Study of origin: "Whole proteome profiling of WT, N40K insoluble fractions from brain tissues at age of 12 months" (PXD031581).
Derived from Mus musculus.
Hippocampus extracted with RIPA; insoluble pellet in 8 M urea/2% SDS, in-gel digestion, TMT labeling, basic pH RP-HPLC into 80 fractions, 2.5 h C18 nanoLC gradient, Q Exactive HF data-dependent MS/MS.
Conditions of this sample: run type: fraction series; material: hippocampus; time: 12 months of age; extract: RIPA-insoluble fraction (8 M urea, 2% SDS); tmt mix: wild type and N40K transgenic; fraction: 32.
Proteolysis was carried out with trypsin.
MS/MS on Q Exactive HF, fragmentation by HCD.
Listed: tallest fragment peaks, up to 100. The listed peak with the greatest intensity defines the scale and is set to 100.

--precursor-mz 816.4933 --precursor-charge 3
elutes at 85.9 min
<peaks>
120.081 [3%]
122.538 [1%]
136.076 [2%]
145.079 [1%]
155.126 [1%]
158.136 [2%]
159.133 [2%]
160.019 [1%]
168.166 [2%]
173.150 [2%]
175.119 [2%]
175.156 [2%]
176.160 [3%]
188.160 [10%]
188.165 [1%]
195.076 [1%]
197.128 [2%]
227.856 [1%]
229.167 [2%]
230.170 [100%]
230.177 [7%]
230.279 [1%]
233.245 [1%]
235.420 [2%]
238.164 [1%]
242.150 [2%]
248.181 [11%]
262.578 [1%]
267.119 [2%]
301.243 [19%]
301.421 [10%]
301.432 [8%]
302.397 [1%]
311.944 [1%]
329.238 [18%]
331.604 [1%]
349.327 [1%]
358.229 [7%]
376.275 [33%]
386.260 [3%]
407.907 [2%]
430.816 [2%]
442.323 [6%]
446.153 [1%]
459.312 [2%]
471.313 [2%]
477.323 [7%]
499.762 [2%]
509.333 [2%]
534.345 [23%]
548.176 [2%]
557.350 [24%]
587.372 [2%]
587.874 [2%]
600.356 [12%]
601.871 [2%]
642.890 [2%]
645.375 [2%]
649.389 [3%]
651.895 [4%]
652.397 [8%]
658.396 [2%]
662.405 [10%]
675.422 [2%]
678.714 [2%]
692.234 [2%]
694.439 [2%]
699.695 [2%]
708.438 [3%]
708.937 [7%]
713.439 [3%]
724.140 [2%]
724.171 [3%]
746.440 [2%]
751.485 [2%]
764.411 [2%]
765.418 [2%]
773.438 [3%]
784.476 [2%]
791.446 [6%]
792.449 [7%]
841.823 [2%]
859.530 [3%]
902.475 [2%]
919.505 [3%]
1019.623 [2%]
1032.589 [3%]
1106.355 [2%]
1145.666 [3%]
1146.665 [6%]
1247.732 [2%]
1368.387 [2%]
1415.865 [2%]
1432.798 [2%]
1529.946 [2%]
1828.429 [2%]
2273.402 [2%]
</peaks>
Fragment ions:
  230.170 whole tag
  301.243 a1
  329.238 b1
  376.275 y1
  442.323 b2
  459.312 y2-H2O
  477.323 y2
  534.345 y3
  557.350 b3
  642.890 b7-H2O^2+
  645.375 y4-NH3
  651.895 b7^2+
  658.396 b4
  662.405 y4
  708.438 b8^2+
  746.440 internal TK(+229.16)WT
  773.438 y5-H2O
  791.446 y5
  902.475 y6-NH3
  919.505 y6
  1032.589 y7
  1145.666 y8
  1415.865 b8
  1432.798 y10
Rank 1: (+229.16)-VLDTK(+229.16)WTLLQEQGTK(+229.16)
Probability: 90%
Explained intensity: 57%
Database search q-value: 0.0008
Order taken from the database: W6-T7